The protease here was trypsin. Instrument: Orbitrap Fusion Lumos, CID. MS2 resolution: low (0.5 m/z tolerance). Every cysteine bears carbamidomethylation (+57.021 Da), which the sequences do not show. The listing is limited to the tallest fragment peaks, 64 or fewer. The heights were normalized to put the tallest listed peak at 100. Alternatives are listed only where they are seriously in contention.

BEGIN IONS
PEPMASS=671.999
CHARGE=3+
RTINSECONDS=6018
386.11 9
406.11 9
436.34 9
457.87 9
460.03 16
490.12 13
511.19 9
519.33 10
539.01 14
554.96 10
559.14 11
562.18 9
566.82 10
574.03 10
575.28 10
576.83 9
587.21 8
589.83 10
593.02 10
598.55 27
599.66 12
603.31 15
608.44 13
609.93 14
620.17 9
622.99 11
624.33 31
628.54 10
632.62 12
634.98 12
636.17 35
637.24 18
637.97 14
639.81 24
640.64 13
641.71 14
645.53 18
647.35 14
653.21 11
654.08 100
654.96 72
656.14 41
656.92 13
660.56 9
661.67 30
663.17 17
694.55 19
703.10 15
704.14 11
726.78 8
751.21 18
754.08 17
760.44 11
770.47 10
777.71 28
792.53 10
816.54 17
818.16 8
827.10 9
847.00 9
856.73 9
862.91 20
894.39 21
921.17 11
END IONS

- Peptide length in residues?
  It has 17 residues.

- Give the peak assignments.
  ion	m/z
y9^2	554.96
b15^2	862.91

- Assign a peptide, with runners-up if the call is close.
  1) DHLLNLAEEYLQDVADR - 0.99

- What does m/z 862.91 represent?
  mz=862.91; ion=b15^2; description=the first 15 residues (DHLLNLAEEYLQDVA), charge 2+

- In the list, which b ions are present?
  b15.

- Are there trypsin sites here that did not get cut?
  No site was missed.